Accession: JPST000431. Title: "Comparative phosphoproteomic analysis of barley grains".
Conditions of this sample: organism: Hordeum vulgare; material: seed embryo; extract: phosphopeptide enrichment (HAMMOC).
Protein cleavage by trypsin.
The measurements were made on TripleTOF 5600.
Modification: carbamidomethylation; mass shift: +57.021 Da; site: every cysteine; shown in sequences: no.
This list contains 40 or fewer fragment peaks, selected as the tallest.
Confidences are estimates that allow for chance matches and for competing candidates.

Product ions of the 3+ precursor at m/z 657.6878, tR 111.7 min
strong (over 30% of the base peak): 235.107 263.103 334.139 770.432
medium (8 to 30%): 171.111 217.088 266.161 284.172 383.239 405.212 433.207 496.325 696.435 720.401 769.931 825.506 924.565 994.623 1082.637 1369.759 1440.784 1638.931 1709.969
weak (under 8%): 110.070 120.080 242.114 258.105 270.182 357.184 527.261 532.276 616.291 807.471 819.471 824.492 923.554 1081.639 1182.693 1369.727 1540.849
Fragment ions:
mz,ion
284.172,y2
383.239,y3
496.325,y4
696.435,y6
824.492,y7
923.554,y8
994.623,y9
1081.639,y10
1182.693,y11
720.401,y14++
769.931,y15++
819.471,y16++
263.103,b2
334.139,b3
433.207,b4
532.276,b5
266.161,y2-H2O
807.471,y7-NH3
235.107,a2
405.212,a4
171.111,int AV
270.182,int AVV
110.070,immonium H
120.080,immonium F
Proposed peptide: DFAVVAADTSAVQSILVHK (almost certain, 99%)
Modified residues: none; Formula: C88H143N23O28; Monoisotopic mass: 1970.0473 Da; Mass error: -2.9 ppm; Backbone bonds with an ion: 13 of 18; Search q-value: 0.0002; Measured neutral mass: 1970.042 Da; Order not shown by the fragments: D1-F2, A6-D8, S14-I15, H18-K19